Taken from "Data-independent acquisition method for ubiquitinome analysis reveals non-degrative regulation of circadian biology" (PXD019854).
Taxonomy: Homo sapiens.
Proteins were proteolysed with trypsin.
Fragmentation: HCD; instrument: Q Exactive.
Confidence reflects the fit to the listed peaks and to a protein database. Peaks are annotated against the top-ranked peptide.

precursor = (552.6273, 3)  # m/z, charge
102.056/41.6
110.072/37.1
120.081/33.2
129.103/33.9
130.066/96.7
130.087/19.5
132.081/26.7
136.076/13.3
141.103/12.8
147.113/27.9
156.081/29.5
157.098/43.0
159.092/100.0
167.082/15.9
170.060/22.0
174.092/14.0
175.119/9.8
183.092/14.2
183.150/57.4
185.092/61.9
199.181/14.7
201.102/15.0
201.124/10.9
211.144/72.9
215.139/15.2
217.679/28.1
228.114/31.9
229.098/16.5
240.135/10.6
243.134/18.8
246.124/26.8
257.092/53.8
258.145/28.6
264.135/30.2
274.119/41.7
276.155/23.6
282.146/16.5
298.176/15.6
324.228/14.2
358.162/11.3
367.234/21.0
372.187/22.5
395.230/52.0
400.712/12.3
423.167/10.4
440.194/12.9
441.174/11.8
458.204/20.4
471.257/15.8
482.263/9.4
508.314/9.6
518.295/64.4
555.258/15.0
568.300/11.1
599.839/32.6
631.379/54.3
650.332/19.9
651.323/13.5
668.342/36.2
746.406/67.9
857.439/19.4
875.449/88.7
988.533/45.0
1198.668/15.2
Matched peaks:
102.056  imm. E
129.103  y1-H2O
130.087  y1-NH3
147.113  y1
157.098  internal SP-CO
159.092  imm. W
167.082  internal SP-H2O
183.150  internal PL-CO
185.092  internal SP
211.144  internal PL
215.139  internal IE-CO
243.134  internal IE
246.124  a2
258.145  y2-H2O
264.135  internal PSP-H2O
274.119  b2
276.155  y2
282.146  internal PSP
298.176  internal SPL
324.228  internal PLI
358.162  internal IED
372.187  internal K[+114.0429]E
395.230  internal PSPL
440.194  b4-H2O
458.204  b4
471.257  internal DLK[+114.0429]
508.314  internal PSPLI
518.295  y3
555.258  b5
568.300  internal PLIED
599.839  y9²⁺
631.379  y4
650.332  b6-H2O
668.342  b6
746.406  y5
857.439  y6-H2O
875.449  y6
988.533  y7
1198.668  y9
Peptide candidates:
1. WSPSPLIEDLK[+114.0429]EK, 99%
Modified residues: a diglycine remnant of ubiquitin on K11
Chemical formula: C75H118N18O24
Backbone bonds with an ion: 10 of 12
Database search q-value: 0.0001
Neutral mass: 1654.860 Da